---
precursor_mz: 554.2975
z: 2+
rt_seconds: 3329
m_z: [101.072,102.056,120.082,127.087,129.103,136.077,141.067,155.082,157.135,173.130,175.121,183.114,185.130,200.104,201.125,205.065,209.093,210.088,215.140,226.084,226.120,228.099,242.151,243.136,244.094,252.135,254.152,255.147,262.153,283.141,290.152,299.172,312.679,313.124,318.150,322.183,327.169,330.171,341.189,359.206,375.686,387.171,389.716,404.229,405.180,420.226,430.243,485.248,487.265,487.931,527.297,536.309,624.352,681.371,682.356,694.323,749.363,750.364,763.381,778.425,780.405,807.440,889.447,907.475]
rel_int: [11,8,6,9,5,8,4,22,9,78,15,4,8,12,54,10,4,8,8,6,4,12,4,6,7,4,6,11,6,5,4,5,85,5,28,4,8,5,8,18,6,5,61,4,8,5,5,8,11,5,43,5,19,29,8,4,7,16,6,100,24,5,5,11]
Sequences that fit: {"SLEPGPPAPSR": "99%"}
Mods: none | Elemental formula: C48H78N14O16 | Calculated mass: 1106.5720 Da | Bond coverage: 9 of 10 | From protein: Peroxisomal leader peptide-processing protease (TYSND1, Q2T9J0) | Protein's organism: Homo sapiens
Identified fragments: imm. E (102.056), internal PG-CO (127.087), internal PG (155.082), a2+ (173.130), y1+ (175.121), b2-H2O+ (183.114), b2+ (201.125), internal LE-CO (215.140), internal LE (243.136), internal PGP (252.135), y5-H2O++ (255.147), y2+ (262.153), y6++ (312.679), b3+ (330.171), y7++ (341.189), y3+ (359.206), y8++ (389.716), internal PGPPA (420.226), y4+ (430.243), y5+ (527.297), y6+ (624.352), y7+ (681.371), y8+ (778.425), y9+ (907.475)

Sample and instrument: Material from Homo sapiens was analysed. Recorded for this sample: method: Q Exactive, LC-MS/MS. Method used for fragmentation: HCD.